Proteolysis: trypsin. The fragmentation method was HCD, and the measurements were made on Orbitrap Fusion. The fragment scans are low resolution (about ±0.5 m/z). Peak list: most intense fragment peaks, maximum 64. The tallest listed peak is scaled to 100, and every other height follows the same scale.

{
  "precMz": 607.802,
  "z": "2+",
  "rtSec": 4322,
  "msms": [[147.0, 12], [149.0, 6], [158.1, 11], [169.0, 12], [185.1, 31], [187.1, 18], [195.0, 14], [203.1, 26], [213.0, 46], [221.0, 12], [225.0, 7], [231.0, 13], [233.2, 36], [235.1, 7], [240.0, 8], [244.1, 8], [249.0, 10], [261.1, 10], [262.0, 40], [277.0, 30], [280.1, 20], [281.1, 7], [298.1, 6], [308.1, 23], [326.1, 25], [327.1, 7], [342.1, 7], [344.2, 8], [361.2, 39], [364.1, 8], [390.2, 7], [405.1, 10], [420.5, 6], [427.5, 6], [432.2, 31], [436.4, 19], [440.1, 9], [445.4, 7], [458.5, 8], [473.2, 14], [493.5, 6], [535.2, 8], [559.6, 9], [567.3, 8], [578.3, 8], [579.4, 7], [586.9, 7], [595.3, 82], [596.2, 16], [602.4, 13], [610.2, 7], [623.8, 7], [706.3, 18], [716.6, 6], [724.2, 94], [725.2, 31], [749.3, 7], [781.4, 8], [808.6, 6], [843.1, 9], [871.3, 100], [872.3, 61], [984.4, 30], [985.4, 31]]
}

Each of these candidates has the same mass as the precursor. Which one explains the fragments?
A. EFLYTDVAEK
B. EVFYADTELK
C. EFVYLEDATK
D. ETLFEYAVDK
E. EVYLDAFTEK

Answer: D
The b and y ion matches total 4 for A, 5 for B, 4 for C, 12 for D and 4 for E.

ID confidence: very high, 99%
Fragment assignments:
- y1, 147.0
- a2, 203.1
- b2-H2O, 213.0
- b2, 231.0
- y2-H2O, 244.1
- y2, 262.0
- y5++, 298.1
- b3-H2O, 326.1
- y3, 361.2
- y4, 432.2
- y7++, 436.4
- b4-H2O, 473.2
- y5-NH3, 578.3
- y5, 595.3
- y5 M+1, 596.2
- y6-H2O, 706.3
- y6, 724.2
- y6 M+1, 725.2
- y7, 871.3
- y7 M+1, 872.3
- y8, 984.4